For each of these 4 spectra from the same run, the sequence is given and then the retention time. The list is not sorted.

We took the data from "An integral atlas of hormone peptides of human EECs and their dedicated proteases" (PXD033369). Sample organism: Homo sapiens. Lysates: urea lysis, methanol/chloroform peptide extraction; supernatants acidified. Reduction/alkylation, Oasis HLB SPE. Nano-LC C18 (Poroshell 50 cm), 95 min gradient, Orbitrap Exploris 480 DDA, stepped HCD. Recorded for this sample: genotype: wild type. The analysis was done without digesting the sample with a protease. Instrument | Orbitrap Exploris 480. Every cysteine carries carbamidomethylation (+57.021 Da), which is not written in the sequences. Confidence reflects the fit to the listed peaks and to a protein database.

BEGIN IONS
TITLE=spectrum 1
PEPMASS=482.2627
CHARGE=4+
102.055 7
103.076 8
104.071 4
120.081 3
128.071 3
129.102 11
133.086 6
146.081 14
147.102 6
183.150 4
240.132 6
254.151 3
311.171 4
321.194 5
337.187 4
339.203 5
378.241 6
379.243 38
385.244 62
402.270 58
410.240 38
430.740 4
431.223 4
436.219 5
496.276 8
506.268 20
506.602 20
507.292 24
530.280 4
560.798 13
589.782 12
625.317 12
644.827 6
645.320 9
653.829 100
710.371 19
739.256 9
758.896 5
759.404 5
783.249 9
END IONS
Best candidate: [Gln->pyro-Glu]-QKVAPLGEEFREGARQK [very strong]
Fragment assignments: 653.83: y(11)++, 410.24: b(4), 507.29: b(5), 506.60: y(13)+++ iso1, 506.27: y(13)+++, 710.37: y(12)++, 560.80: y(9)++, 625.32: y(10)++, 129.10: y(1)-H2O, 645.32: y(11)-NH3++, 496.28: y(8)++, 102.06: immonium E, 644.83: y(11)-H2O++, 240.13: b(2), 436.22: y(11)+++, 321.19: b(3)-H2O, 759.40: y(13)++ iso1, 758.90: y(13)++, 339.20: b(3), 120.08: immonium F, 254.15: b(5)++
Recorded at 36.5 min

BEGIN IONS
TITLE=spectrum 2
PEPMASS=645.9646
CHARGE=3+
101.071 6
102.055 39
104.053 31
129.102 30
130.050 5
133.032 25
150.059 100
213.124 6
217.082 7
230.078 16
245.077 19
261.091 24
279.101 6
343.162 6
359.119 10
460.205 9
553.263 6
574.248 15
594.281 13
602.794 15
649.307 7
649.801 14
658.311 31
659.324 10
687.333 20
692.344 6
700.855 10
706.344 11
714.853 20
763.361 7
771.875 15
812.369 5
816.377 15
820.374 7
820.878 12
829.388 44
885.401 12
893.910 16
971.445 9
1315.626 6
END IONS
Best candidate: DSKENIEKNEQINDEM [very strong]
Fragment assignments: 150.06: y(1), 829.39: b(14)++, 102.06: immonium E, 658.31: b(11)++, 104.05: immonium M, 261.09: y(2)-H2O, 714.85: b(12)++, 687.33: b(6), 245.08: int. DE, 893.91: b(15)++, 230.08: int. ND, 816.38: b(7), 574.25: b(5), 771.88: b(13)++, 649.80: b(11)-NH3++, 594.28: b(10)++, 820.88: b(14)-NH3++, 885.40: b(15)-NH3++, 706.34: b(12)-NH3++, 359.12: int. NDE, 460.21: b(4), 763.36: b(13)-NH3++, 649.31: b(11)-H2O++, 217.08: int. DE-CO, 279.10: y(2), 1315.63: b(11), 343.16: int. IND, 101.07: immonium Q
Recorded at 27.9 min

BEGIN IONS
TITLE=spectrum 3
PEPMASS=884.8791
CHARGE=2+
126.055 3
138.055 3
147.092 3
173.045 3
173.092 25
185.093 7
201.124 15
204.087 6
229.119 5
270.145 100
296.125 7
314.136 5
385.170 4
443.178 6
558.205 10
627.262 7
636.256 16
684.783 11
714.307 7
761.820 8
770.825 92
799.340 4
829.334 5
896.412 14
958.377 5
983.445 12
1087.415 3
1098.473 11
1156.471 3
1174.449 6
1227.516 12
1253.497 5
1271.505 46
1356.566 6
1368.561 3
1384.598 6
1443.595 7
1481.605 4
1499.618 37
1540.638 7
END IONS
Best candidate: DLPSEEDSPREEDPPG [very strong]
Fragment assignments: 270.15: y(3), 770.83: y(14)++, 1499.62: b(13), 173.09: y(2), 201.12: a(2), 896.41: y(8), 983.45: y(9), 1227.52: y(11), 1098.47: y(10), 558.21: int. PSEED, 761.82: y(14)-H2O++, 1443.60: y(13), 296.13: int. PSE-H2O, 185.09: int. PS, 1540.64: y(14), 443.18: int. PSEE, 1384.60: b(12), 1356.57: y(12), 314.14: int. PSE, 229.12: b(2), 1481.61: b(13)-H2O, 385.17: y(4)
Recorded at 26.3 min

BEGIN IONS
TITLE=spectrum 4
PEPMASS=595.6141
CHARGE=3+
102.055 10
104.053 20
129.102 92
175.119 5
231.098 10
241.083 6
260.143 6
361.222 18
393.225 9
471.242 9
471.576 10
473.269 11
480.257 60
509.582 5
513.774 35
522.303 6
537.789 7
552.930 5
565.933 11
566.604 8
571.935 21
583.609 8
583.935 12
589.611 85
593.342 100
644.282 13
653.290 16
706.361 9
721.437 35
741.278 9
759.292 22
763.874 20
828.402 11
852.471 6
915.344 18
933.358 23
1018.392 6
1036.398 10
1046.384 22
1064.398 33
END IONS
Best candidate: EEDNRDSSMKLSFRA [very strong]
Fragment assignments: 593.34: y(5), 589.61: parent-H2O+++, 480.26: y(4), 721.44: y(6), 513.77: y(9)++, 1064.40: b(9), 933.36: b(8), 1046.38: b(9)-H2O, 759.29: b(6), 763.87: y(13)++, 104.05: immonium M, 915.34: b(8)-H2O, 361.22: y(6)++, 653.29: b(11)++, 644.28: b(11)-H2O++, 828.40: y(14)++, 1036.40: a(9), 102.06: a(1), 231.10: a(2), 471.58: y(12)+++ iso1, 471.24: y(12)+++, 393.23: y(3), 706.36: y(12)++, 741.28: b(6)-H2O, 241.08: b(2)-H2O, 852.47: y(7), 260.14: int. MK, 509.58: y(13)+++
Recorded at 37.4 min